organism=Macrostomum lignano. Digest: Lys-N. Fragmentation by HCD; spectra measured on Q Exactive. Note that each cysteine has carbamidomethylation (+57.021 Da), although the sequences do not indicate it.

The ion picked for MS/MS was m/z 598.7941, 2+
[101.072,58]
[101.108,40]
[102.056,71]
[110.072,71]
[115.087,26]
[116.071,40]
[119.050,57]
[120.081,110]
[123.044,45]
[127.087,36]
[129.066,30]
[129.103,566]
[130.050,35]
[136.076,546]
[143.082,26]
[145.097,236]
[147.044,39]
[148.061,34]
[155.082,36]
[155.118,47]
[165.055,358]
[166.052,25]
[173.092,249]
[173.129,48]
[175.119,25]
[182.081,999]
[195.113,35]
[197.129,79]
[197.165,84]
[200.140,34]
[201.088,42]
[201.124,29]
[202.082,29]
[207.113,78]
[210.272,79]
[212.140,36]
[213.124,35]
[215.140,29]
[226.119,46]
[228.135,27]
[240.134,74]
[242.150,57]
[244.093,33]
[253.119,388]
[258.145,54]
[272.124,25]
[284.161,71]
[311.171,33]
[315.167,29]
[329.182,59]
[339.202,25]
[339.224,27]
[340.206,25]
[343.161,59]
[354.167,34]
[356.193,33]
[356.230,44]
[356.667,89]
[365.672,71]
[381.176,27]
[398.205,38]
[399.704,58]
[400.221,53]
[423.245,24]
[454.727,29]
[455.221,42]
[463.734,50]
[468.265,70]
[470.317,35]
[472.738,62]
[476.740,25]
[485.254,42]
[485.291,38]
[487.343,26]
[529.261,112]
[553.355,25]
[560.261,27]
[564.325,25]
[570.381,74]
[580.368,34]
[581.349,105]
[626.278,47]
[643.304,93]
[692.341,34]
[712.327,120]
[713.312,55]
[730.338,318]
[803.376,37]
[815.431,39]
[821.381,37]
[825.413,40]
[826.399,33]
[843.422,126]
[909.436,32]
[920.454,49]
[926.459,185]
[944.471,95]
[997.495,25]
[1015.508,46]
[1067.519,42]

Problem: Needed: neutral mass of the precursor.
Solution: It is 1195.574 Da, since (m/z − 1.00728) × 2 gives that value.

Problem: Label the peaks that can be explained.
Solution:
ion	m/z
y1	182.081
y2	253.119
y3	354.167
b2	258.145
b3	329.182
b4	400.221
b5	529.261
b6	643.304
b7	730.338
b7^2+	365.672
b8	843.422
b9	944.471
b9^2+	472.738
b10	1015.508
b2-H2O	240.134
b3-H2O	311.171
b6-NH3	626.278
b7-H2O	712.327
b7-NH3	713.312
b7-H2O^2+	356.667
b8-H2O	825.413
b8-NH3	826.399
b9-H2O	926.459
b9-H2O^2+	463.734
b10-H2O	997.495
a1	101.108
a8	815.431
internal AA-CO	115.087
internal AA	143.082
internal TA-CO	145.097
internal TA-H2O	155.082
internal TA	173.092
internal SL-CO	173.129
internal LT-H2O	197.129
internal EA	201.088
internal SL	201.124
internal NS	202.082
internal LT	215.140
internal EN	244.093
internal EAA	272.124
internal NSL	315.167
immonium E	102.056
immonium Y	136.076

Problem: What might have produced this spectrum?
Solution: KEAAENSLTAY
Confidence in the match: 0.99